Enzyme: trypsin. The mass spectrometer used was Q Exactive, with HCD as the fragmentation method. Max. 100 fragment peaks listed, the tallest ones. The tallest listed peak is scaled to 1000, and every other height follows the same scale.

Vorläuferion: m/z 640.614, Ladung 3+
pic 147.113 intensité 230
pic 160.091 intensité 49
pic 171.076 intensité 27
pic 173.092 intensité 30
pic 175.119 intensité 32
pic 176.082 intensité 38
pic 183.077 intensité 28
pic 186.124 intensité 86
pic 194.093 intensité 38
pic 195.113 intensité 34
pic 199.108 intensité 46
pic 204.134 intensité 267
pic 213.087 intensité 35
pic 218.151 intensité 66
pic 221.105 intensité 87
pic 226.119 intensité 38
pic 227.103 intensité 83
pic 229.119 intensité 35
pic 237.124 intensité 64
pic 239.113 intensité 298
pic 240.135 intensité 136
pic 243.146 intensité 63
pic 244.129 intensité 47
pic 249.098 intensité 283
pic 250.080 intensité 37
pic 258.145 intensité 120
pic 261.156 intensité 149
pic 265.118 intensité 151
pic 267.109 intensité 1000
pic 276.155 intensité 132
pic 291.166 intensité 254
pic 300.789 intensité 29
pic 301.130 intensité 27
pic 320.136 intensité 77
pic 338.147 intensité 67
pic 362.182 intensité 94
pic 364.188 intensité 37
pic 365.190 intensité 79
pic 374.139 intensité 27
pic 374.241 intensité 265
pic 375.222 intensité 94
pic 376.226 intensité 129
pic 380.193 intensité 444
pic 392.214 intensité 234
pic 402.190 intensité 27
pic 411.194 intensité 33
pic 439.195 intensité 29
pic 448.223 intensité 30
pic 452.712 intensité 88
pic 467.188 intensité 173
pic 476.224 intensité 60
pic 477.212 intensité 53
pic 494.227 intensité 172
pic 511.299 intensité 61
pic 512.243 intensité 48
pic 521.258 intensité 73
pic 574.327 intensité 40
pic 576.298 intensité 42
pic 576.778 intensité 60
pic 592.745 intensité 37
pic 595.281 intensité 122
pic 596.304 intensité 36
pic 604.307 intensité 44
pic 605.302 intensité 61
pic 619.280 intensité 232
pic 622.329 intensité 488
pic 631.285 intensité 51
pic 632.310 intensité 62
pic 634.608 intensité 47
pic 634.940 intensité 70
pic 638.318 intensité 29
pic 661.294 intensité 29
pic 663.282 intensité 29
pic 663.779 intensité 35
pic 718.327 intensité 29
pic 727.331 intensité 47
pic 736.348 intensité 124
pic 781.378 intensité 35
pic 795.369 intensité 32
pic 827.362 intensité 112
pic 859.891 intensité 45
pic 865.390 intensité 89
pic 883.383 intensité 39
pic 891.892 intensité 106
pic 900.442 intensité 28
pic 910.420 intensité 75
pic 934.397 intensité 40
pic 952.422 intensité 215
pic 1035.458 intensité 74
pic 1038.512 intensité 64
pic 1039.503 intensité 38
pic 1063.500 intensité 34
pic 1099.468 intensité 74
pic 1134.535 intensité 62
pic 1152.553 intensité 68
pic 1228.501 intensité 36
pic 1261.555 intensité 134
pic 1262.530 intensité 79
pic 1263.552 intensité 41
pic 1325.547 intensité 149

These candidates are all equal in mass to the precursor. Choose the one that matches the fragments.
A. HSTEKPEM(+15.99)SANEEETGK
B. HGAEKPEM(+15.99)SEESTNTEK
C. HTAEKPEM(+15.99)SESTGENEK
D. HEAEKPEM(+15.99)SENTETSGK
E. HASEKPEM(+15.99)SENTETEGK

Which one? D, HEAEKPEM(+15.99)SENTETSGK.

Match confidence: 99%
Assigned peaks:
y1 147.113
y2 204.134
y3 291.166
y4 392.214
y5 521.258
y7 736.348
y8 865.390
y9 952.422
y10 1099.468
y11 1228.501
y12 1325.547
y12(2+) 663.282
y13(2+) 727.331
y15(2+) 827.362
y16(2+) 891.892
b2 267.109
b3 338.147
b4 467.188
b5 595.281
b7(2+) 411.194
b10(2+) 592.745
y2-H2O 186.124
y10-CH4SO 1035.458
y12-CH4SO 1261.555
y12-CH4SO(2+) 631.285
y15-CH4SO(2+) 795.369
y16-CH4SO(2+) 859.891
y16-NH3(2+) 883.383
b2-H2O 249.098
b3-H2O 320.136
b7-H2O(2+) 402.190
a2 239.113
a4 439.195
precursor-CH4SO(3+) 619.280
precursor-H2O(3+) 634.608
precursor-NH3(3+) 634.940
internal PE-CO 199.108
internal PE 227.103
internal EK-H2O 240.135
internal EK 258.145
internal PEM(+15.99) 374.139
y12(2+) isotope 663.779